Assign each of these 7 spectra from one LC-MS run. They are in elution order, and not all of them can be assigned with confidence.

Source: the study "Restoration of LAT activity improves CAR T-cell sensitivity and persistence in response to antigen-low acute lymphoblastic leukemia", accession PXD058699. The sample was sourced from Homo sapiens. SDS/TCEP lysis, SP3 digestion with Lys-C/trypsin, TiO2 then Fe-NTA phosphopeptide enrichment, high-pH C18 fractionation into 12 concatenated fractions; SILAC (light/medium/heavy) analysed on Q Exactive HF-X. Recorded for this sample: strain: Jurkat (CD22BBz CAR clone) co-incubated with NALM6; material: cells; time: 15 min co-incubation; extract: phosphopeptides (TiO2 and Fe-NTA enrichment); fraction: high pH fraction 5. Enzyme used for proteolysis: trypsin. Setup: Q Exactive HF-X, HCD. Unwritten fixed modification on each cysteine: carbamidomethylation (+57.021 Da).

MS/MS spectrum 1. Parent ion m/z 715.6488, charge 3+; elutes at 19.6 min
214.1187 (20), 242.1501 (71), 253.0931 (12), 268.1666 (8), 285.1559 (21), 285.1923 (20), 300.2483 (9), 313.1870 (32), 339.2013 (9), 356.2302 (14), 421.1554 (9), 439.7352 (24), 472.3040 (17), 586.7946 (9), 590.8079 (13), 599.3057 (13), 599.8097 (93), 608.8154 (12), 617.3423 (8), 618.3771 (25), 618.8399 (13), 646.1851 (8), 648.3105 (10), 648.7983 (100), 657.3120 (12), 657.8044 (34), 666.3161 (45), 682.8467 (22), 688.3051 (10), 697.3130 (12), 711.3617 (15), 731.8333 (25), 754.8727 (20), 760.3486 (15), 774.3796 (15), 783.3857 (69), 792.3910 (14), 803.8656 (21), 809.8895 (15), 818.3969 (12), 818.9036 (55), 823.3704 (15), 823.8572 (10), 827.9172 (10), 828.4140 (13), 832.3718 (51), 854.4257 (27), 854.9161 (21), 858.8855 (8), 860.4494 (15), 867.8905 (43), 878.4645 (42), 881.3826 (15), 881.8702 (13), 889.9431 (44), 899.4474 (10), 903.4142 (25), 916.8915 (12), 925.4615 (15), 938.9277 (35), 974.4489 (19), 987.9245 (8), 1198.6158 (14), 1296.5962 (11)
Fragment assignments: 214.12 int(AAA); 242.15 b(3); 253.09 int(HD); 285.16 int(AAAA); 285.19 a(4); 313.19 b(4); 439.74 y(7)^2+; 472.30 y(3); 599.81 y(11)-H3PO4^2+; 648.80 y(11)^2+; 731.83 y(13)-H3PO4^2+; 760.35 y(14)-H3PO4^2+; 803.87 y(15)-H3PO4^2+; 832.37 y(16)-H3PO4^2+; 860.45 y(7)-H2O; 867.89 y(17)-H3PO4^2+; 878.46 y(7); 903.41 y(18)-H3PO4^2+; 938.93 y(19)-H3PO4^2+; 974.45 y(20)-H3PO4^2+; 987.92 y(19)^2+; 1198.62 y(11)-H3PO4; 1296.60 y(11)
Rank 1: VAAAAGSGPS(ph)PPGS(ph)PGHDR(+6)ER(+6) [99%]
Molecular formula: C69[13C]12H131N29O35P2; Calculated mass: 2143.9240 Da; Precursor mass error: +0.3 ppm

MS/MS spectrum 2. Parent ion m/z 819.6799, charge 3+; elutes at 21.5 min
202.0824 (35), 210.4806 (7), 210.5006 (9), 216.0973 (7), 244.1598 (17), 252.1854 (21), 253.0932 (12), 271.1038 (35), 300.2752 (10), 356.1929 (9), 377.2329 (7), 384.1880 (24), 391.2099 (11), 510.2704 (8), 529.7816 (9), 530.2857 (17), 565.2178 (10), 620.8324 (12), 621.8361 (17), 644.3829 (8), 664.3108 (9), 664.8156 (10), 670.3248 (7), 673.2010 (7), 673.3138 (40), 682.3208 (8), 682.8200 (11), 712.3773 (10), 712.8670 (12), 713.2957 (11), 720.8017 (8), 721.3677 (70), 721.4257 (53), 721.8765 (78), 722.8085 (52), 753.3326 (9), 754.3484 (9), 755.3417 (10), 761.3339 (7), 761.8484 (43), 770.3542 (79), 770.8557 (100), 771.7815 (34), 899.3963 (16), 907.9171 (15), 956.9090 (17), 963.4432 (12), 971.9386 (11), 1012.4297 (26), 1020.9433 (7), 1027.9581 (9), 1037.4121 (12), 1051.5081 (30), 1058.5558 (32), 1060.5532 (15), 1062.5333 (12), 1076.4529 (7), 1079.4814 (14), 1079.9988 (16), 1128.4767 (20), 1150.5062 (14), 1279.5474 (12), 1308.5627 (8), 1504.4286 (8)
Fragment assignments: 202.08 b(2); 252.19 y(2); 271.10 b(3)-H2O; 510.27 y(4); 754.35 y(6); 755.34 y(12)^2+; 899.40 y(15)^2+; 907.92 y(16)-H3PO4^2+; 956.91 y(16)^2+; 971.94 y(17)-H3PO4^2+; 1012.43 y(17)-NH3^2+; 1020.94 y(17)^2+; 1051.51 y(9); 1076.45 y(18)-NH3^2+; 1079.48 y(19)-H3PO4^2+; 1128.48 y(19)^2+; 1308.56 b(12)-H3PO4
Rank 1: NSSQQDNSSR(+6)ES(ph)PSLEDEETK(+4) [75%]; alternatively NSSQQDNSS(ph)R(+6)ESPSLEDEETK(+4) [5%]; alternatively NSSQQDNS(ph)SR(+6)ESPSLEDEETK(+4) [5%]

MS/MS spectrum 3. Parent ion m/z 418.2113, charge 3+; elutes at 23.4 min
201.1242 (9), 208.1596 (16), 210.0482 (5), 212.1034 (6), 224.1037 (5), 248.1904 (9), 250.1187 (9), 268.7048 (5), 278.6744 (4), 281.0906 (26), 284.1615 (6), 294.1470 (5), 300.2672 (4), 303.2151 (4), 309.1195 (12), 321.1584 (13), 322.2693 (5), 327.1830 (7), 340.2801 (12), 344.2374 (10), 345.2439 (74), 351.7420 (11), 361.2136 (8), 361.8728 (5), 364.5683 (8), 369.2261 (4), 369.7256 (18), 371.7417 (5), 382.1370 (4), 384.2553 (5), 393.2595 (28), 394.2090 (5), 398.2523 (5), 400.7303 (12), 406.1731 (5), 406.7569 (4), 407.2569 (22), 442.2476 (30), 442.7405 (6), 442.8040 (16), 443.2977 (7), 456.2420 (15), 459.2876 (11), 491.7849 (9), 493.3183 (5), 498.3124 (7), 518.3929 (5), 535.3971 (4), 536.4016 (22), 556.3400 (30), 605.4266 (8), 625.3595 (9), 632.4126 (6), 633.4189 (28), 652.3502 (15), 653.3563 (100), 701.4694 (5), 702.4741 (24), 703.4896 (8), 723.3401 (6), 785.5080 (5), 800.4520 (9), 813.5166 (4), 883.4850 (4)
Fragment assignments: 208.16 y(2); 268.70 y(5)^2+; 303.22 y(6)-H3PO4^2+; 322.27 y(3)-H2O; 340.28 y(3); 351.74 y(7)-H3PO4^2+; 382.14 int(TVT(ph)); 400.73 y(7)^2+; 442.25 y(8)-H3PO4^2+; 491.78 y(9)-H3PO4^2+; 536.40 y(5); 605.43 y(6)-H3PO4; 702.47 y(7)-H3PO4; 800.45 y(7); 883.49 y(8)-H3PO4
Rank 1: ATVT(ph)PS(ph)PVK(+4)GK(+4) [98%]
Molecular formula: C48H79[2H]8N13O21P2; Calculated mass: 1251.6117 Da; Precursor mass error: +0.3 ppm

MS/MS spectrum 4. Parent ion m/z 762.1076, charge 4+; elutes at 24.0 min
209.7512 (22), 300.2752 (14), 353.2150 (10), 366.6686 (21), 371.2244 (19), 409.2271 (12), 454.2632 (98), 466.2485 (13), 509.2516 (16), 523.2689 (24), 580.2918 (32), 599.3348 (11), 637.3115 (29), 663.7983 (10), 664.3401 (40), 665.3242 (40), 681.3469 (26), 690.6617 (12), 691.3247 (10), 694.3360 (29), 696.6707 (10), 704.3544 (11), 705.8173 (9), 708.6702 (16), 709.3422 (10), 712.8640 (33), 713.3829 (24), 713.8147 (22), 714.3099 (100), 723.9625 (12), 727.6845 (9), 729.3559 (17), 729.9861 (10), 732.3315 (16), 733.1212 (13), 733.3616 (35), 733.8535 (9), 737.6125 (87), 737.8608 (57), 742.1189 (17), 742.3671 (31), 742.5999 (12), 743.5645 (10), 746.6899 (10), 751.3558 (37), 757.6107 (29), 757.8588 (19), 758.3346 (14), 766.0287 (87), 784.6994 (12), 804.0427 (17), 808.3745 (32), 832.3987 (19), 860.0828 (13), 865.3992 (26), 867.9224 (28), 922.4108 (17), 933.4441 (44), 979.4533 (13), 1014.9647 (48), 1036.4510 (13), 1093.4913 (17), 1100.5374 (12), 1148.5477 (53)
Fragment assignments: 353.22 b(3)-H2O; 366.67 b(6)-H2O^2+; 371.22 b(3); 409.23 y(5); 454.26 b(4)-H3PO4; 466.25 y(6); 509.25 b(9)^2+; 523.27 y(7); 580.29 y(8); 637.31 y(9); 694.34 y(10); 708.67 b(20)^3+; 727.68 b(21)^3+; 732.33 b(6)-H2O; 737.61 p-H3PO4^4+; 737.86 p-H3PO4^4+ iso1; 746.69 b(22)^3+; 751.36 y(11); 757.61 p-H2O^4+; 757.86 p-NH3^4+; 758.33 y(21)^2+; 766.03 y(28)^3+; 784.70 b(24)^3+; 808.37 y(12); 865.40 y(13); 867.92 y(23)^2+; 922.41 y(14); 933.44 b(16)^2+; 979.45 y(15); 1014.96 y(25)^2+; 1036.45 y(16); 1093.49 y(17); 1148.55 y(28)^2+
Rank 1: R(+6)AHT(ph)PTPGIYMGR(+6)PTHSGGGGGGGGGGGGGGGGR(+6) [95%]
Molecular formula: C101[13C]18H188N47O43PS; Calculated mass: 3044.4031 Da; Precursor mass error: -0.6 ppm

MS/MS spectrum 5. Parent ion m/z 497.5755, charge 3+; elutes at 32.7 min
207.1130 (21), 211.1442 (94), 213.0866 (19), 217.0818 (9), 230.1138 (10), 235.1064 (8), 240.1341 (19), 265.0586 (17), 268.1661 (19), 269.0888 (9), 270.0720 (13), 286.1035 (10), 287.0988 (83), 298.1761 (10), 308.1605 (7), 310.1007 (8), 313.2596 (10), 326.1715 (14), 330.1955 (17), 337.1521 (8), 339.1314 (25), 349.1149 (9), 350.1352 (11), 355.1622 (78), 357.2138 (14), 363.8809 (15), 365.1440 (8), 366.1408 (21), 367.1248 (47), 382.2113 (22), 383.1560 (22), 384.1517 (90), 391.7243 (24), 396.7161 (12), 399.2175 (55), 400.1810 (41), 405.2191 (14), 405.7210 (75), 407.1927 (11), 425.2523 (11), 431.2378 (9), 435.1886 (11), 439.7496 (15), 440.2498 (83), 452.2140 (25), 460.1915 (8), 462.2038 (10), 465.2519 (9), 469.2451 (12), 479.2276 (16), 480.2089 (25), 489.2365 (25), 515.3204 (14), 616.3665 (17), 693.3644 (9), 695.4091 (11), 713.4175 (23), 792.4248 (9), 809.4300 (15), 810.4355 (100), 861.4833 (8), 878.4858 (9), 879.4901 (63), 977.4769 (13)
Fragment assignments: 217.08 b(2); 286.10 b(3)-H2O; 298.18 int(SPI); 313.26 y(2); 357.21 y(6)^2+; 383.16 b(4)-H2O; 391.72 y(7)-H3PO4^2+; 440.25 y(8)-H3PO4^2+; 489.24 y(8)^2+; 515.32 y(4); 616.37 y(5); 695.41 y(6)-H2O; 713.42 y(6); 879.49 y(8)-H3PO4; 977.48 y(8)
Rank 1: ESSPIPS(ph)PTSDR(+6)K(+4) [99%]
Molecular formula: C52[13C]6H94[2H]4N17O26P; Calculated mass: 1489.7059 Da; Precursor mass error: -0.8 ppm

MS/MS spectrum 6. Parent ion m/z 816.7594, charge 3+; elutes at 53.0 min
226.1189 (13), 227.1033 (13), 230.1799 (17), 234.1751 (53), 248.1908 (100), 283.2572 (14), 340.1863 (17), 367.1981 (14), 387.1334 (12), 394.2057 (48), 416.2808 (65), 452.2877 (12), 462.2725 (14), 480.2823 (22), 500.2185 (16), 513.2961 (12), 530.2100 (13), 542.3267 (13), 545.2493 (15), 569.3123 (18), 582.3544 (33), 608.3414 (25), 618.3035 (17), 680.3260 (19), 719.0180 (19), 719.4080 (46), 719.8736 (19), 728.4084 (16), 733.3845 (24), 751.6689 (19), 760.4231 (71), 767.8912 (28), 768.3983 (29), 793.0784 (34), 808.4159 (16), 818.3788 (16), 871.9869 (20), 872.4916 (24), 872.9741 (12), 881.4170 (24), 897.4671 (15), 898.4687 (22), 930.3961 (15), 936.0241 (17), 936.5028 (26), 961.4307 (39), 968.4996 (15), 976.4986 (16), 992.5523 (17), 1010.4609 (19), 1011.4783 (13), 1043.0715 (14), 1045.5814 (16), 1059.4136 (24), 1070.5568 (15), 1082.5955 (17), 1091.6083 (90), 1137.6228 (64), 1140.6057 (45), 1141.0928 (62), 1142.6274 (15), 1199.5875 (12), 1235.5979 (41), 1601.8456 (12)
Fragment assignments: 226.12 int(PQ); 230.18 y(2)-H2O; 234.18 int(TK(+4)); 248.19 y(2); 367.20 b(4); 416.28 y(4); 452.29 a(5); 462.27 b(5)-H2O; 480.28 b(5); 569.31 y(12)-H3PO4^2+; 582.35 y(6)-H3PO4; 608.34 b(6); 618.30 y(12)^2+; 680.33 y(6); 793.08 y(23)^3+; 808.42 b(8); 871.99 y(18)-H3PO4^2+; 872.49 y(18)-H3PO4^2+ iso1; 992.55 y(20)-H3PO4^2+; 1043.07 y(21)-H3PO4^2+; 1091.61 y(22)-H3PO4^2+; 1137.62 y(12)-H3PO4; 1235.60 y(12)
Rank 1: APPTLQAETATK(+4)PQATSAPS(ph)PAPK(+4) [70%]; alternatively APPTLQAETATK(+4)PQATS(ph)APSPAPK(+4) [15%]; alternatively APPTLQAETATK(+4)PQAT(ph)SAPSPAPK(+4) [5%]

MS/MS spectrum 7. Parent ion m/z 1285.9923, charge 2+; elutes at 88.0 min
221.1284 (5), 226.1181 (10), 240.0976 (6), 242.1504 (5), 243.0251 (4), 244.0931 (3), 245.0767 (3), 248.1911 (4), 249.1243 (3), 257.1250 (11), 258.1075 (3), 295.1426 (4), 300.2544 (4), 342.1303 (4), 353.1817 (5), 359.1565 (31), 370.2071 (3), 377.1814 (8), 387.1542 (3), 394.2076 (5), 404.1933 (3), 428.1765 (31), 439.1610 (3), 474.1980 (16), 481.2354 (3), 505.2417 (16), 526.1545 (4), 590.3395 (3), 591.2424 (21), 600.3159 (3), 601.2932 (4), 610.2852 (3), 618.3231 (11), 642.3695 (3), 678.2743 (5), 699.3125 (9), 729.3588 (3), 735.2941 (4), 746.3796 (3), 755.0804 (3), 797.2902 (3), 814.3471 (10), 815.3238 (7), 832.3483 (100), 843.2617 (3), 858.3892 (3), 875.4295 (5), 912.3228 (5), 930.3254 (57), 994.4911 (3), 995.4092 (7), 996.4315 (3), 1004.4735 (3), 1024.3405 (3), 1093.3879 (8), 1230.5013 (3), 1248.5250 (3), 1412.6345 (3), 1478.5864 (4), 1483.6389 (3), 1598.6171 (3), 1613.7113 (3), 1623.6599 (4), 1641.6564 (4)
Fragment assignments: 221.13 a(2); 226.12 int(PQ); 240.10 int(QE-H2O); 242.15 int(QI); 244.09 y(2)-H2O; 245.08 y(2)-NH3; 249.12 b(2); 257.13 int(QQ); 258.11 int(QE); 342.13 y(3)-NH3; 359.16 y(3); 370.21 int(QQI); 377.18 b(3); 387.15 int(QEE); 404.19 int(FQQ); 428.18 y(4)-H3PO4; 505.24 b(4); 526.15 y(4); 591.24 y(5)-H3PO4; 600.32 b(5)-H2O; 601.29 b(5)-NH3; 618.32 b(5); 678.27 y(6)-H3PO4; 729.36 b(6)-NH3; 735.29 y(7)-H3PO4; 746.38 b(6); 832.35 y(8)-H3PO4; 858.39 b(7)-NH3; 875.43 b(7); 912.32 y(8)-H2O; 930.33 y(8); 995.41 y(9)-H3PO4; 1004.47 b(8); 1093.39 y(9); 1248.53 b(10); 1478.59 b(12); 1623.66 b(13)-H2O; 1641.66 b(13)
Rank 1: TFQQIQEEEDDDYPGSYS(ph)PQD [99%]
Molecular formula: C106H148N25O48P; Calculated mass: 2569.9646 Da; Precursor mass error: +2.1 ppm; Peptide ends: one end was not made by the enzyme